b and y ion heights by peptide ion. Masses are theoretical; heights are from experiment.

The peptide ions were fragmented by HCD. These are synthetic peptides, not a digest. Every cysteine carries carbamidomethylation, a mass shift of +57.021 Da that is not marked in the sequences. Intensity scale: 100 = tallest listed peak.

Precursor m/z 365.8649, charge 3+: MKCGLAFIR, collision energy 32
m/z=144.605 | relInt=0.3 | ion=y2^2+ / m/z=175.119 | relInt=58.0 | ion=y1 / m/z=218.139 | relInt=6.8 | ion=y3^2+ / m/z=239.101 | relInt=0.5 | ion=b4^2+ / m/z=253.658 | relInt=0.8 | ion=y4^2+ / m/z=260.143 | relInt=3.5 | ion=b2 / m/z=288.203 | relInt=61.7 | ion=y2 / m/z=418.726 | relInt=0.3 | ion=y7^2+ /
m/z=420.173 | relInt=2.2 | ion=b3 / m/z=435.271 | relInt=100.0 | ion=y3 / m/z=461.238 | relInt=0.4 | ion=b8^2+ / m/z=477.195 | relInt=5.5 | ion=b4 / m/z=482.773 | relInt=4.2 | ion=y8^2+ / m/z=506.309 | relInt=87.4 | ion=y4 / m/z=590.279 | relInt=3.4 | ion=b5 / m/z=619.393 | relInt=4.1 | ion=y5 /
m/z=661.316 | relInt=1.3 | ion=b6 / m/z=676.414 | relInt=13.7 | ion=y6 / m/z=836.445 | relInt=16.1 | ion=y7

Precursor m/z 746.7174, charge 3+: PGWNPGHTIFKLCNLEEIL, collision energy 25
m/z=132.102 | relInt=22.9 | ion=y1 / m/z=155.081 | relInt=2.5 | ion=b2 / m/z=245.186 | relInt=21.4 | ion=y2 / m/z=341.161 | relInt=2.7 | ion=b3 / m/z=373.672 | relInt=3.5 | ion=b7^2+ / m/z=374.229 | relInt=3.4 | ion=y3 / m/z=424.196 | relInt=4.6 | ion=b8^2+ / m/z=455.204 | relInt=9.5 | ion=b4 /
m/z=480.738 | relInt=4.0 | ion=b9^2+ / m/z=554.272 | relInt=2.0 | ion=b10^2+ / m/z=618.320 | relInt=1.7 | ion=b11^2+ / m/z=674.862 | relInt=1.7 | ion=b12^2+ / m/z=746.908 | relInt=42.9 | ion=y12^2+ / m/z=754.877 | relInt=1.3 | ion=b13^2+ / m/z=811.898 | relInt=4.1 | ion=b14^2+ / m/z=868.440 | relInt=9.2 | ion=b15^2+ /
m/z=932.962 | relInt=17.9 | ion=b16^2+ / m/z=960.469 | relInt=5.9 | ion=b9 / m/z=997.483 | relInt=100.0 | ion=b17^2+ / m/z=1054.025 | relInt=24.7 | ion=b18^2+ / m/z=1107.537 | relInt=4.8 | ion=b10 / m/z=1235.632 | relInt=1.8 | ion=b11 / m/z=1278.676 | relInt=1.5 | ion=y10

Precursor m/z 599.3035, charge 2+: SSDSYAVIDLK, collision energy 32
m/z=147.113 | relInt=21.9 | ion=y1 / m/z=175.071 | relInt=61.7 | ion=b2 / m/z=260.197 | relInt=59.8 | ion=y2 / m/z=290.098 | relInt=32.8 | ion=b3 / m/z=375.224 | relInt=46.9 | ion=y3 / m/z=377.130 | relInt=18.5 | ion=b4 / m/z=411.242 | relInt=1.0 | ion=y7^2+ / m/z=488.308 | relInt=46.1 | ion=y4 /
m/z=540.194 | relInt=3.9 | ion=b5 / m/z=587.376 | relInt=41.3 | ion=y5 / m/z=611.231 | relInt=5.1 | ion=b6 / m/z=658.413 | relInt=100.0 | ion=y6 / m/z=710.299 | relInt=2.5 | ion=b7 / m/z=821.477 | relInt=48.6 | ion=y7 / m/z=908.509 | relInt=46.2 | ion=y8 / m/z=1023.536 | relInt=52.7 | ion=y9 /
m/z=1110.568 | relInt=4.4 | ion=y10

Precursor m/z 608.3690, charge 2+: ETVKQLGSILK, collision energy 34
m/z=147.113 | relInt=100.0 | ion=y1 / m/z=231.098 | relInt=19.8 | ion=b2 / m/z=260.197 | relInt=51.7 | ion=y2 / m/z=373.281 | relInt=7.9 | ion=y3 / m/z=443.790 | relInt=22.3 | ion=y8^2+ / m/z=460.313 | relInt=7.8 | ion=y4 / m/z=493.324 | relInt=13.6 | ion=y9^2+ / m/z=517.334 | relInt=24.5 | ion=y5 /
m/z=586.320 | relInt=12.6 | ion=b5 / m/z=630.419 | relInt=38.4 | ion=y6 / m/z=699.404 | relInt=6.5 | ion=b6 / m/z=758.477 | relInt=55.7 | ion=y7 / m/z=843.457 | relInt=23.2 | ion=b8 / m/z=886.572 | relInt=56.8 | ion=y8 / m/z=956.541 | relInt=18.2 | ion=b9 / m/z=985.640 | relInt=17.7 | ion=y9

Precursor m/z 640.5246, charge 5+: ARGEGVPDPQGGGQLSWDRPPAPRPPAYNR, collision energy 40
m/z=175.119 | relInt=34.4 | ion=y1 / m/z=228.146 | relInt=9.2 | ion=b2 / m/z=285.167 | relInt=1.6 | ion=b3 / m/z=285.653 | relInt=1.2 | ion=b6^2+ / m/z=289.162 | relInt=2.0 | ion=y2 / m/z=310.661 | relInt=2.5 | ion=y5^2+ / m/z=359.188 | relInt=6.9 | ion=y6^2+ / m/z=414.210 | relInt=17.3 | ion=b4 /
m/z=440.220 | relInt=1.1 | ion=b9^2+ / m/z=452.225 | relInt=2.8 | ion=y3 / m/z=464.593 | relInt=35.6 | ion=y12^3+ / m/z=471.231 | relInt=46.4 | ion=b5 / m/z=485.764 | relInt=5.4 | ion=y8^2+ / m/z=502.936 | relInt=1.4 | ion=y13^3+ / m/z=521.283 | relInt=1.8 | ion=y9^2+ / m/z=523.262 | relInt=3.6 | ion=y4 /
m/z=532.760 | relInt=1.0 | ion=b11^2+ / m/z=561.270 | relInt=3.2 | ion=b12^2+ / m/z=564.962 | relInt=2.7 | ion=y14^3+ / m/z=569.809 | relInt=5.1 | ion=y10^2+ / m/z=570.299 | relInt=100.0 | ion=b6 / m/z=593.973 | relInt=11.3 | ion=y15^3+ / m/z=618.336 | relInt=51.2 | ion=y11^2+ / m/z=620.315 | relInt=8.2 | ion=y5 /
m/z=631.667 | relInt=8.2 | ion=y16^3+ / m/z=667.352 | relInt=5.7 | ion=b7 / m/z=674.354 | relInt=2.8 | ion=y17^3+ / m/z=693.361 | relInt=4.8 | ion=y18^3+ / m/z=696.386 | relInt=21.9 | ion=y12^2+ / m/z=712.368 | relInt=14.6 | ion=y19^3+ / m/z=717.368 | relInt=34.0 | ion=y6 / m/z=731.375 | relInt=63.7 | ion=y20^3+ /
m/z=774.061 | relInt=20.0 | ion=y21^3+ / m/z=782.379 | relInt=94.0 | ion=b8 / m/z=806.412 | relInt=16.7 | ion=y22^3+ / m/z=860.434 | relInt=4.4 | ion=b25^3+ / m/z=879.432 | relInt=2.4 | ion=b9 / m/z=890.456 | relInt=2.6 | ion=y15^2+ / m/z=1096.559 | relInt=2.0 | ion=y20^2+